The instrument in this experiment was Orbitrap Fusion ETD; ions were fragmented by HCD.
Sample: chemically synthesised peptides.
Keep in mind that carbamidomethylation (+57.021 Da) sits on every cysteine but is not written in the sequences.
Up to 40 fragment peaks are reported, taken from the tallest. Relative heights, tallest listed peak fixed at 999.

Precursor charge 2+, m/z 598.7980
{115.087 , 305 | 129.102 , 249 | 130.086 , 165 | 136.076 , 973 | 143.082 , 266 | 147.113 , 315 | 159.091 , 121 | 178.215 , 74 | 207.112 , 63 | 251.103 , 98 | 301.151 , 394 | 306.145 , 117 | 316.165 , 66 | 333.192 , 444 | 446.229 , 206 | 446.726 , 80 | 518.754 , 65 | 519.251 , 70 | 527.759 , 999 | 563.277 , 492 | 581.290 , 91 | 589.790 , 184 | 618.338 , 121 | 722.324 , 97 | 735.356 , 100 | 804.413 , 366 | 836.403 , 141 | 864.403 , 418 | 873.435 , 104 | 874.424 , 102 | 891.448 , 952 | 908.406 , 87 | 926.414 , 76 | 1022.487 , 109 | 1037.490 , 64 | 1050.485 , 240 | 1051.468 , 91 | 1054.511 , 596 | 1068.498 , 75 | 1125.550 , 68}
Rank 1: AAYSWREWK
Est. probability: 99%
Theoretical neutral mass: 1195.5774 Da; Mass error: +3.3 ppm; Share of listed intensity explained: 89%; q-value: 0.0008; Measured neutral mass: 1195.581 Da
Matched peaks: 147.113 [y1 +K] | 333.192 [y2 +W] | 618.338 [y4 +RE] | 804.413 [y5 +W] | 891.448 [y6 +S] | 446.229 [y6 2+] | 1054.511 [y7 +Y] | 527.759 [y7 2+] | 1125.550 [y8 +A] | 563.277 [y8 2+] | 143.082 [b2 +AA] | 306.145 [b3 +Y] | 735.356 [b6 +SWR] | 864.403 [b7 +E] | 1050.485 [b8 +W] | 129.102 [y1-H2O] | 130.086 [y1-NH3] | 316.165 [y2-NH3] | 873.435 [y6-H2O] | 874.424 [y6-NH3] | 1037.490 [y7-NH3] | 518.754 [y7-H2O 2+] | 519.251 [y7-NH3 2+] | 115.087 [a2] | 836.403 [a7] | 1022.487 [a8] | 589.790 [p-H2O 2+] | 251.103 [internal YS] | 136.076 [imm. Y] | 159.091 [imm. W] | 446.726 [y6 2+ 13C]